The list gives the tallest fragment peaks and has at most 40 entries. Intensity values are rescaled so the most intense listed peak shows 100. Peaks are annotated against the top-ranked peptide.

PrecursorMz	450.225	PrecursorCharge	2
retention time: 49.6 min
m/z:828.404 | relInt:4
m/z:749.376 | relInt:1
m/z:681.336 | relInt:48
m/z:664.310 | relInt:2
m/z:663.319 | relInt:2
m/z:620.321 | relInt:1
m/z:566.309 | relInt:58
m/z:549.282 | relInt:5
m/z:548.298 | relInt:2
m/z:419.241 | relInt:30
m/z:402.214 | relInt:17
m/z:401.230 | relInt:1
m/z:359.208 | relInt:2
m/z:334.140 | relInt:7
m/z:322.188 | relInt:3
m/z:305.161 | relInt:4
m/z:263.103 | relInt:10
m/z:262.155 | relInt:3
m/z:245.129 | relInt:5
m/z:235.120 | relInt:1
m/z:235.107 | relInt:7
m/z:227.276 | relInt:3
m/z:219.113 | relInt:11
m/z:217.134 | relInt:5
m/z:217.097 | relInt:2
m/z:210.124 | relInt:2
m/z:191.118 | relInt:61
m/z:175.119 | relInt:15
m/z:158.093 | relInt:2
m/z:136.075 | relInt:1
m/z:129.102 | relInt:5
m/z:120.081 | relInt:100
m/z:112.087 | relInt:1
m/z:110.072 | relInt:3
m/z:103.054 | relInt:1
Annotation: 175.119 y1; 322.188 y2; 419.241 y3; 566.309 y4; 681.336 y5; 828.404 y6; 219.113 b2; 334.140 b3; 158.093 y1-NH3; 305.161 y2-NH3; 401.230 y3-H2O; 402.214 y3-NH3; 548.298 y4-H2O; 549.282 y4-NH3; 663.319 y5-H2O; 664.310 y5-NH3; 191.118 a2; 217.134 int FP-CO; 235.107 int FD-CO; 245.129 int FP; 263.103 int FD; 112.087 imm. R-NH3; 120.081 imm. F
Plausible peptides:
#1 AFDFPFR (confident, 99%)
Modified residues: none
Calculated monoisotopic mass: 898.4337 Da
Intensity explained: 94%
Stretches of unproven order: none

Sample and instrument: Enzymatic digestion was performed using trypsin. Spectra were acquired by HCD fragmentation.